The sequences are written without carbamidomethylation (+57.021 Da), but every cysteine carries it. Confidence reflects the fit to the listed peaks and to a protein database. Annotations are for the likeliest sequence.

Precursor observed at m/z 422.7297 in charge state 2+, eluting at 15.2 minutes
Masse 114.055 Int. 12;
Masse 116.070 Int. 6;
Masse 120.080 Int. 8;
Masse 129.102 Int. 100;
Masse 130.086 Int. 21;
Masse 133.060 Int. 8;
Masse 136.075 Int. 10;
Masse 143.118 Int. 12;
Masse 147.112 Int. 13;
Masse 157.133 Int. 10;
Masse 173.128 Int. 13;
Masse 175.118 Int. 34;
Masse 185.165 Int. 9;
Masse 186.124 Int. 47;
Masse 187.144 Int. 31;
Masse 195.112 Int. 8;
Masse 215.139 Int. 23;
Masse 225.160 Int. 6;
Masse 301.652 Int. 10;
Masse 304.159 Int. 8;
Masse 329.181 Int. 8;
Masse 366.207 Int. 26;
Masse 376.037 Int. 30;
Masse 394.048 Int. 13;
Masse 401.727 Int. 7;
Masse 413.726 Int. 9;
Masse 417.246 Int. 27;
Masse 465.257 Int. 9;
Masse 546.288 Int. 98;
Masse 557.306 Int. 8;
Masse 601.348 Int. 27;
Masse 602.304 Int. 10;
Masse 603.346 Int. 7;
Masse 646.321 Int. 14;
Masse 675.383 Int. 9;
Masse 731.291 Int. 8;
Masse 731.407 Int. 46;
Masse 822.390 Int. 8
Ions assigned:
175.118 y1
304.159 y2
417.246 y3
546.288 y4
731.407 y6
366.207 y6²⁺
114.055 b1
329.181 y5-NH3²⁺
413.726 parent-H2O²⁺
Call: [+42.0106]-AGKELER (very strong, 98%)
PTMs: acetylation on the N-terminus; Calculated mass: 843.4450 Da; Precursor error: -0.2 ppm; Intensity explained: 36%; Measured neutral mass: 843.445 Da

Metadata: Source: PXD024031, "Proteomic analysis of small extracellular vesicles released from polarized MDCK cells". Derived from Canis lupus familiaris. Sample details: strain: MDCK; material: small extracellular vesicles (100,000 g pellet) from conditioned medium; medium: culture medium without fetal bovine serum. Peptides were generated by digestion with trypsin. Spectra from Q Exactive.